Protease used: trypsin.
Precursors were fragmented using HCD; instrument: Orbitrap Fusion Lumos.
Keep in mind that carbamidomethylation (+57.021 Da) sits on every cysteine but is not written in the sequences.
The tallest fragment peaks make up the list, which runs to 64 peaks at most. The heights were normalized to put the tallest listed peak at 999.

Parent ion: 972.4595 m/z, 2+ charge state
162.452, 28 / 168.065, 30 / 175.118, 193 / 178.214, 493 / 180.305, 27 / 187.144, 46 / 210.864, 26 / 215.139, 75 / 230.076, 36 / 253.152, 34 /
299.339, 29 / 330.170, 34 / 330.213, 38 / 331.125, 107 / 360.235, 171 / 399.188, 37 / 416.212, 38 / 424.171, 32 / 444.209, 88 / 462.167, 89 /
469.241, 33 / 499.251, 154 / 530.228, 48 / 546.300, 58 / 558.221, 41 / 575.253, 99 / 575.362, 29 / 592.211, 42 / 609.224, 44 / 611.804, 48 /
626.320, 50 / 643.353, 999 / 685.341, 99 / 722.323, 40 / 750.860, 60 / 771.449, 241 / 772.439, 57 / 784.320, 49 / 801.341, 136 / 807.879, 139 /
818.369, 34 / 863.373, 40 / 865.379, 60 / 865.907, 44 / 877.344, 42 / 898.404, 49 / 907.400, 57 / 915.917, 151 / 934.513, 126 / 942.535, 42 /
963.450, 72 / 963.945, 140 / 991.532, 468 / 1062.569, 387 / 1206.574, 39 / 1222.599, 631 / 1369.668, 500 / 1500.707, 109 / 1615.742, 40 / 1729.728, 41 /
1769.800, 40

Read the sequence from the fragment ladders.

In neutral form, the 2+ precursor at m/z 972.4595 has a mass of 1942.904 Da.

y series, read from the C-terminus, starting from water plus a proton (19.018):
y1 175.118: +156.100 = R
y3 360.235: +185.117 = a gap that may be G + K (this step gives no order)
y ion 546.300: +186.065 = a gap that may be W, or A + D, or E + G (this step gives no order)
y ion 643.353: +97.053 = P
y ion 771.449: +128.096 = K
y ion 934.513: +163.064 = Y
y ion 991.532: +57.019 = G
y ion 1062.569: +71.037 = A
y ion 1222.599: +160.030 = C(+57.02)
y ion 1369.668: +147.069 = F
y ion 1500.707: +131.039 = M
Final y -> MH+: 443.20 = a stretch that the mass alone does not identify

Starting from a proton (1.007), the b series reads from the N-terminus:
b2 215.139: +214.132 = a gap that may be L/I + T (this step gives no order)
b3 330.170: +115.031 = D
b4 444.209: +114.039 = N
b5 575.253: +131.044 = M
b6 722.323: +147.070 = F
b ion 1769.800: +1047.477 = a stretch that the mass alone does not identify
Gap from the last b ion to MH+ - H2O: 156.10 = R

Putting the steps together: <gap 214.132>DNMFCAGYKP<gap 186.065><gap 185.117>R. This is not a full sequence.

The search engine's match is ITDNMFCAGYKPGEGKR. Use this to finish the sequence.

Gap 214.132 -> IT (214.132)
Gap 186.065 -> GE (186.064)
Gap 185.117 -> GK (185.116)
The whole peptide comes to 1942.903 Da, against 1942.904 measured.

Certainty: confident
Fragment annotation: 643.353 y6; 1222.599 y11; 1369.668 y12; 991.532 y9; 1062.569 y10; 771.449 y7; 175.118 y1; 360.235 y3; 915.917 y16^2+; 963.945 prec-NH3^2+; 807.879 y14^2+; 934.513 y8; 1500.707 y13; 331.125 int TDN; 575.253 b5; 685.341 y12^2+; 462.167 int TDNM; 444.209 b4; 215.139 b2; 963.450 prec-H2O^2+; 750.860 y13^2+; 546.300 y5; 907.400 y16-NH3^2+; 626.320 y6-NH3; 611.804 y11^2+; 187.144 a2; 558.221 b5-NH3; 1769.800 b16; 722.323 b6; 416.212 a4; 230.076 int DN; 330.170 b3; 469.241 int PGEGK